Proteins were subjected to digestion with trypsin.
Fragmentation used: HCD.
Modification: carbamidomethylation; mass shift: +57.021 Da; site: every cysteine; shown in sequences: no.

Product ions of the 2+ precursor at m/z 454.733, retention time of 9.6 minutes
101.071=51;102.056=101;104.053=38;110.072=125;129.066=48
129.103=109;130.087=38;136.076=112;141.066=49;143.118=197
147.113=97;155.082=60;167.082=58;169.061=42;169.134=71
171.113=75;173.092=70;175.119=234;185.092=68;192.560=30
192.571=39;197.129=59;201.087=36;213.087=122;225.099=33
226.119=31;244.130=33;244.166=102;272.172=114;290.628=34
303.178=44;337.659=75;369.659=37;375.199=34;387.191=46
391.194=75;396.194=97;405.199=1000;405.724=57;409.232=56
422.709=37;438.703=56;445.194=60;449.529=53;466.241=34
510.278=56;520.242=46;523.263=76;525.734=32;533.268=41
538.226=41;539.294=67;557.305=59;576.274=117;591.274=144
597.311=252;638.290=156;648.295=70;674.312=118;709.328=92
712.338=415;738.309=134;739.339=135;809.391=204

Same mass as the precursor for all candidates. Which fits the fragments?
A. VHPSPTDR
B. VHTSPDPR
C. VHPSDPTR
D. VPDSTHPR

D fits best.

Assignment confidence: 0.99
Peaks accounted for: 110.07 imm. H, 169.13 a2, 175.12 y1, 185.09 int PD-CO, 197.13 b2, 213.09 int PD, 272.17 y2, 396.19 y7-H2O^2+, 405.20 y7^2+, 409.23 y3, 510.28 y4, 538.23 int PDSTH, 597.31 y5, 712.34 y6, 809.39 y7